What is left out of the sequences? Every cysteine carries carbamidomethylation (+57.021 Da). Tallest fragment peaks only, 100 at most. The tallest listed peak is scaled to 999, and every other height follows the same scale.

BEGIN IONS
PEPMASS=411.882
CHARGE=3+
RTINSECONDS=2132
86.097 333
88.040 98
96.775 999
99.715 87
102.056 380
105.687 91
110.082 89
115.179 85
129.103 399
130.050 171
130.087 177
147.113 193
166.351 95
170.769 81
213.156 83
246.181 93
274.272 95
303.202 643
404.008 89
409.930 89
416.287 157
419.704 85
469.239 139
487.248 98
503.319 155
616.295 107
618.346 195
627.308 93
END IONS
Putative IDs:
1. KQETEDSIGVK 99%
PTMs: none | Monoisotopic mass: 1232.6248 Da | Explained intensity: 59% | From protein: Probable 2-ketogluconate reductase (yvcT, O32264) | Protein positions: 183-193
Peaks accounted for:
147.11: y1
246.18: y2
303.20: y3
416.29: y4
503.32: y5
618.35: y6
487.25: b4
616.30: b5
129.10: y1-18
130.09: y1-17
469.24: b4-18
86.10: L/I immonium
88.04: D immonium
102.06: E immonium

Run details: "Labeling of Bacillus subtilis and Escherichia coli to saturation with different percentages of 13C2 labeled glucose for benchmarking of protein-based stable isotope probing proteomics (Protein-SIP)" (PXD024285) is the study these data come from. Organisms in this study: Escherichia coli and Bacillus subtilis subsp. subtilis 6051-HGW. Sample details: strain: ATCC 6051; material: cells; medium: Bacillus minimal medium with glucose; treatment: glucose-2-13C labeling; dose: 0% 13C2 glucose (natural abundance). Digestion: trypsin. Peptides were fragmented with HCD and the spectra were recorded on Q Exactive Plus.